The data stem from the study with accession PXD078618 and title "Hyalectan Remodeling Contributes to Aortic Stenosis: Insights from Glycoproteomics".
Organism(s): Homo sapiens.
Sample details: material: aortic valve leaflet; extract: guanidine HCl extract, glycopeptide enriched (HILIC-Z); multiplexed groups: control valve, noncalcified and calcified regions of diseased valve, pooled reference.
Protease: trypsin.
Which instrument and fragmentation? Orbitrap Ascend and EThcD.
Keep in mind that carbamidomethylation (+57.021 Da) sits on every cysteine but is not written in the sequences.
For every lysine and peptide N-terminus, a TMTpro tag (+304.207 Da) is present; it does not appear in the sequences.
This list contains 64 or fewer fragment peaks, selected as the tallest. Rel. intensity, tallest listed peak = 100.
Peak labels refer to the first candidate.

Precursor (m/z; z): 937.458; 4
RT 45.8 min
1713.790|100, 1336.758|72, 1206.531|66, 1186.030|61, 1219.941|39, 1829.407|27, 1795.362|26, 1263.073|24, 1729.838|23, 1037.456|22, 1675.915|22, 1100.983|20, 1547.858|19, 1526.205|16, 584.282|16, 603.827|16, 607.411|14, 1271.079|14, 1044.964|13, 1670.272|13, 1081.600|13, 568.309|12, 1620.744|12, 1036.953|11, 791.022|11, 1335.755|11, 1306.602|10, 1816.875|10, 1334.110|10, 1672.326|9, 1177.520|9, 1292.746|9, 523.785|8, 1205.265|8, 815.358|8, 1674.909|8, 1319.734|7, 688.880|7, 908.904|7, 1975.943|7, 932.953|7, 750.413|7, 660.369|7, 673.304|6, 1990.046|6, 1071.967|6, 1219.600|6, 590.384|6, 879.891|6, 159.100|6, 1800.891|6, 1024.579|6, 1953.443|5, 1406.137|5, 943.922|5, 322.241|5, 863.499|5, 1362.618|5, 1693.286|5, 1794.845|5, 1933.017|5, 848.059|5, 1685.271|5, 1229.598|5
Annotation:
1044.96	y21^2
1186.03	y24^2
791.02	y24^3
1271.08	y26^2
1306.60	y27^2
159.10	z1
879.89	z17^2
943.92	z19^2
1036.95	z21^2
1100.98	z22^2
1206.53	z25^2
1263.07	z26^2
1334.11	z28^2
1362.62	z29^2
1406.14	z30^2
1620.74	z34^2
1670.27	z35^2
590.38	b3
750.41	b4
863.50	b5
1319.73	b11
607.41	c3
1024.58	c7
1081.60	c8
1336.76	c11
1547.86	c14
1675.92	c15
1933.02	c18
1990.05	c19
1672.33	c33^2
1729.84	c34^2
1795.36	c35^2
815.36	y15-17^2
1177.52	y24-17^2
1335.76	c11-1
1674.91	c15-1
932.95	precursor-18^4
1037.46	z21^2 isotope
Sequence: SVVCLGSGAALGPGQGEAGAGTGQSCPTGSRPPDMR (0.99)
Modified residues: only the fixed ones
Molecular formula: C146[13C]7H253N47[15N]2O54S3
Intensity explained: 63%
Backbone bonds with an ion: 20 of 35
Protein match: ADAMTS-like protein 4 (ADAMTSL4, Q6UY14)
Taxon: Homo sapiens
Precursor neutral mass: 3745.803 Da
Order not fixed by the main ion series: P13-G14, G16-E17, A20-P33